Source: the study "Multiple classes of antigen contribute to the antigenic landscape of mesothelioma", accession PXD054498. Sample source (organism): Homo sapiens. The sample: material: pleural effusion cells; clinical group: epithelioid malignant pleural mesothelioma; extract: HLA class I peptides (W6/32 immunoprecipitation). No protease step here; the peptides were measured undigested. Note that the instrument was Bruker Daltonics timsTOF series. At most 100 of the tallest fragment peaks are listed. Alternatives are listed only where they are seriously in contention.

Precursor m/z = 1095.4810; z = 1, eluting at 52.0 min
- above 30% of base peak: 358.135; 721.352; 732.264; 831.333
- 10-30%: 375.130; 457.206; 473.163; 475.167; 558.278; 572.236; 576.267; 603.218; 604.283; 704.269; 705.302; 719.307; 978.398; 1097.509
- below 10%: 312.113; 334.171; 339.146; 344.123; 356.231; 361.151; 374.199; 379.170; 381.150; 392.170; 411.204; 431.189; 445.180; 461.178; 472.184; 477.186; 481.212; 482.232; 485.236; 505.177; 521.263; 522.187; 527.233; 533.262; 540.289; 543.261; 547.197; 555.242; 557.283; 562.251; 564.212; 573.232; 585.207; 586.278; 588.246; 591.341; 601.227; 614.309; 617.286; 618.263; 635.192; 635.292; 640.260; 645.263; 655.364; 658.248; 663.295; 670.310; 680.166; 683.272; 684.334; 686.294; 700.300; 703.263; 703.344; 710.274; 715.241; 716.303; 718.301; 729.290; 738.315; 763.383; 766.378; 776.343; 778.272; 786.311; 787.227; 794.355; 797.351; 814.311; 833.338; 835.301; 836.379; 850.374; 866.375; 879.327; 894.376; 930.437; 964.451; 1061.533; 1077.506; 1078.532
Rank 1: MQDPMEVFV (confidence 99%)
Modified residues: none | Molecular formula: C48H74N10O15S2 | Theoretical neutral mass: 1094.4777 Da | Precursor mass error: -3.6 ppm | Protein: ATP-dependent RNA helicase DDX39A (DDX39A, O00148) | Residues: 242-250 | Protein's organism: Homo sapiens
Marked peaks:
344.123  DPM internal
358.135  PME internal
375.130  b3
457.206  PMEV internal
472.184  b4
473.163  DPME internal
585.207  b5-H2O
603.218  b5
604.283  PMEVF internal
703.344  y6-H2O
704.269  a6
715.241  b6-NH3
721.352  y6
732.264  b6
814.311  b7-NH3
831.333  b7
836.379  y7
978.398  b8